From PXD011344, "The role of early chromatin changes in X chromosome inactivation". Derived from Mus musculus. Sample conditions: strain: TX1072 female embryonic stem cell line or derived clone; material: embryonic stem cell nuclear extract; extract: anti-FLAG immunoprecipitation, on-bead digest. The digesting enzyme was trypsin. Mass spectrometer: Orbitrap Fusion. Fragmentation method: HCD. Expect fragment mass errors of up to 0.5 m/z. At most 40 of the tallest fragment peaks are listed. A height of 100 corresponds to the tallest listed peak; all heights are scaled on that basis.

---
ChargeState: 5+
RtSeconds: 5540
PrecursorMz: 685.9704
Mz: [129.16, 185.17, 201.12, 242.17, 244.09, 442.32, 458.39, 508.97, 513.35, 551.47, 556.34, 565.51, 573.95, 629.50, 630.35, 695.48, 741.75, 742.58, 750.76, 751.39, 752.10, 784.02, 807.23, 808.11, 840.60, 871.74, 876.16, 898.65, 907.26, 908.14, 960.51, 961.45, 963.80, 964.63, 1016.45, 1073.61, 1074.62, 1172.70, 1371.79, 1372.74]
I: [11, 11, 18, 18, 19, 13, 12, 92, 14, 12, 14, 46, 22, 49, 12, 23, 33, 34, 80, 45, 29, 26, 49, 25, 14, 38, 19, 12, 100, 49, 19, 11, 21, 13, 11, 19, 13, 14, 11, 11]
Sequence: RKLDGETTDLQDQIAELQAQVDELKVQLTK
Match confidence: probable, 90%
Modified residues: none
Precursor mass error: +3.1 ppm
Backbone bonds with an ion: 11 of 29
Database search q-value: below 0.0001
Organism: Mus musculus
Neutral mass: 3424.816 Da
Order not shown by the fragments: R1-D4, G5-T7, T8-D9, Q13-I14, E16-Q18, A19-Q20, D22-K30
Identified fragments:
1073.61 → y9
1172.70 → y10 +V
1371.79 → y12 +AQ
871.74 → y15²⁺ +ELQ
907.26 → y16²⁺ +A
876.16 → y23³⁺
513.35 → b4
1016.45 → b9
508.97 → b9²⁺
565.51 → b10²⁺ +L
629.50 → b11²⁺ +Q
1372.74 → b12 +D
752.10 → b20³⁺
129.16 → a1 or y1-H2O
750.76 → b13²⁺ or y13²⁺
807.23 → y14²⁺ or b14²⁺
963.80 → y17²⁺ or b17²⁺
1074.62 → y9 M+1